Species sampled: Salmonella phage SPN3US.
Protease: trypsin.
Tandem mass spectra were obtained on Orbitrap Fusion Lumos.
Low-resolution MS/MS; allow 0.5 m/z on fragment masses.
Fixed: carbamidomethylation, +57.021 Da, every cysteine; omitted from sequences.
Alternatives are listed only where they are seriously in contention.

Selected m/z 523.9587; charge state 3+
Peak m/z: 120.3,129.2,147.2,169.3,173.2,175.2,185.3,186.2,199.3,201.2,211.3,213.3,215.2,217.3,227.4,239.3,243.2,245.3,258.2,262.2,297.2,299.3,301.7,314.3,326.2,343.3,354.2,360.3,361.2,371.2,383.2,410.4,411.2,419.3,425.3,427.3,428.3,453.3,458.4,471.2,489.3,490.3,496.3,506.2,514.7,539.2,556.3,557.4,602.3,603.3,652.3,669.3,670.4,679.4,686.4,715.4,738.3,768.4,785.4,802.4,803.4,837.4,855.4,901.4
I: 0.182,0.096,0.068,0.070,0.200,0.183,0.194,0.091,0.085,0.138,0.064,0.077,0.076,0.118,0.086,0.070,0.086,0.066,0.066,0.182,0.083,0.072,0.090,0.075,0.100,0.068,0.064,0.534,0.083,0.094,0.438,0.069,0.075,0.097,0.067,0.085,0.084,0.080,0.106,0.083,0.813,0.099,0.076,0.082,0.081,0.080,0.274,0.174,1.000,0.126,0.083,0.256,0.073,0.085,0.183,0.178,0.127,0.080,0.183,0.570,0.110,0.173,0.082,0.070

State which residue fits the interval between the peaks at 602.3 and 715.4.
Gap: 113.1 | Match: leucine or isoleucine (L/I) | Residue mass: 113.1

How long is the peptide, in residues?
Residues: 14.

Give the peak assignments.
y(1) at 175.2; y(3) at 360.3; y(4) at 489.3; y(4) 2+ at 245.3; y(5) at 602.3; y(5) 2+ at 301.7; y(6) at 715.4; y(7) at 802.4; y(8) at 901.4; b(3) at 299.3; b(4) at 427.3; b(5) at 556.3; b(6) at 669.3; b(7) at 768.4; b(8) at 855.4; y(3)-NH3 at 343.3; y(4)-H2O at 471.2; b(4)-NH3 at 410.4; b(5)-NH3 at 539.2; b(6)-NH3 at 652.3; b(8)-H2O 2+ at 419.3; y(3) isotope at 361.2; y(4) isotope at 490.3; y(5) isotope at 603.3; b(6) isotope at 670.4; y(7) isotope at 803.4

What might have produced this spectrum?
LGQQELVSILEGQR, probability 99%